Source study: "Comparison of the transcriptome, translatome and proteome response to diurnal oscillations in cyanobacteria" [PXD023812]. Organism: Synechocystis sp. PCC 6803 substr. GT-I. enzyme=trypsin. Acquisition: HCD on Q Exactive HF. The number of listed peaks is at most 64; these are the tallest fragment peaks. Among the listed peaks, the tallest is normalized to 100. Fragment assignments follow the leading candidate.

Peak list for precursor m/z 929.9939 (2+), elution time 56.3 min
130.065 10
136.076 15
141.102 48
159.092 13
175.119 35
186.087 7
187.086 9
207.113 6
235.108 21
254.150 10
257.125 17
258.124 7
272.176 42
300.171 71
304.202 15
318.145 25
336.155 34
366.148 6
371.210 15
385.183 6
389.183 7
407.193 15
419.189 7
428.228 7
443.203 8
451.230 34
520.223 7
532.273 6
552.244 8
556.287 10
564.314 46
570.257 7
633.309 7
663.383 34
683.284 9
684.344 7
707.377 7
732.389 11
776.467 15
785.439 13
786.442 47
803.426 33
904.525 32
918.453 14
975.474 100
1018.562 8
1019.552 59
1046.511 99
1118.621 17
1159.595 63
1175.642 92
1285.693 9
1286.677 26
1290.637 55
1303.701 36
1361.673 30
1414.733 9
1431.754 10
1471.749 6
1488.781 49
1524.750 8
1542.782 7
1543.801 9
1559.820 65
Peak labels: 175.119 -> y1 +R, 451.230 -> y3 +FE, 564.314 -> y4 +L, 663.383 -> y5 +V, 776.467 -> y6 +I, 904.525 -> y7 +Q, 1019.552 -> y8 +D, 1118.621 -> y9 +V, 1175.642 -> y10 +G, 1303.701 -> y11 +Q, 1431.754 -> y12 +Q, 1488.781 -> y13 +G, 1559.820 -> y14 +A, 300.171 -> b2 +IW, 371.210 -> b3 +A, 428.228 -> b4 +G, 556.287 -> b5 +Q, 684.344 -> b6 +Q, 1285.693 -> y11-H2O, 1286.677 -> y11-NH3, 1414.733 -> y12-NH3, 707.377 -> y12-H2O++, 1471.749 -> y13-NH3, 1542.782 -> y14-NH3, 272.176 -> a2, 186.087 -> internal GQ, 257.125 -> internal QQ, 258.124 -> internal WA, 385.183 -> internal AGQQ, 443.203 -> internal WAGQ, 159.092 -> imm(W)
Proposed sequence: IWAGQQGVDQIVLFER, probability 0.99
Modifications: none
Molecular formula: C85H131N23O24
Calculated monoisotopic mass: 1857.9737 Da
Cleavages seen: 13 of 15
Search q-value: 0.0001
Species: Synechocystis sp.
Measured neutral mass: 1857.973 Da
Apparently also in the isolation window: YATYAMLAGDASILDER (2+, m/z 930.44): 235.108 -> b2, 336.155 -> b3, 419.189 -> y3, 532.273 -> y4, 570.257 -> b5, 732.389 -> y6, 803.426 -> y7, 918.453 -> y8, 975.474 -> y9, 1046.511 -> y10, 1159.595 -> y11, 1290.637 -> y12, 1361.673 -> y13